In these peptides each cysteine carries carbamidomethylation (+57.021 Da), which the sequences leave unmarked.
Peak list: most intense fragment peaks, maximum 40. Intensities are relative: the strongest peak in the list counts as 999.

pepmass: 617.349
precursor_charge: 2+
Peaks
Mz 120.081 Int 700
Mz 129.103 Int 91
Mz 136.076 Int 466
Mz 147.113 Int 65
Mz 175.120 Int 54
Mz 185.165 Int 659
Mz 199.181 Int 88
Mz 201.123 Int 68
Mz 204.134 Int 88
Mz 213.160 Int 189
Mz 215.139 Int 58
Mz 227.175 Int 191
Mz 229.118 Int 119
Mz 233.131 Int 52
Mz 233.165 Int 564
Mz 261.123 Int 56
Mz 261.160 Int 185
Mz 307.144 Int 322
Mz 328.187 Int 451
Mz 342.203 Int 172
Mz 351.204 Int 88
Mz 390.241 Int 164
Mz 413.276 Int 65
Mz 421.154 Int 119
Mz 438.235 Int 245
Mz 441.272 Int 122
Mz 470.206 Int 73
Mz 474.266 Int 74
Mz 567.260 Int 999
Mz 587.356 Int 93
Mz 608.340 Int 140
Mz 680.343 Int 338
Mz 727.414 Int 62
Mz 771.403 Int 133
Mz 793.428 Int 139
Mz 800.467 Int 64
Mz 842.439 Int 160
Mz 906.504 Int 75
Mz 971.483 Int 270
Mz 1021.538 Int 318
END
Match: VIDLILPYCK 99%
Calculated mass: 1232.6839 Da
Matched intensity: 64%
From protein: ATP synthase subunit beta, mitochondrial (Tb427.03.1380, Q9GPE9)
Protein positions: 166-175
Protein's organism: Trypanosoma brucei
Residues the ladder does not order: V1-I2
Annotation: 129.103 [y1-H2O], 136.076 [Y immonium], 147.113 [y1], 185.165 [a2], 199.181 [int(LI-CO)], 201.123 [int(ID-CO)], 213.160 [b2], 227.175 [int(LI)], 229.118 [int(ID)], 261.123 [int(PY)], 307.144 [y2], 328.187 [b3], 342.203 [int(IDL)], 413.276 [a4], 421.154 [int(PYC)], 441.272 [b4], 470.206 [y3], 567.260 [y4], 608.340 [prec-H2O^2+], 680.343 [y5], 793.428 [y6], 906.504 [y7], 1021.538 [y8]

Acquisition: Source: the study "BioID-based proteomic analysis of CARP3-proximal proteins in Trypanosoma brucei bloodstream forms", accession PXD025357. Species of origin: Trypanosoma brucei. Sample conditions: material: cells; time: bloodstream form. Cleaved with trypsin. Instrument: Q Exactive. The software merged each recognised isotope cluster into one peak at charge 1.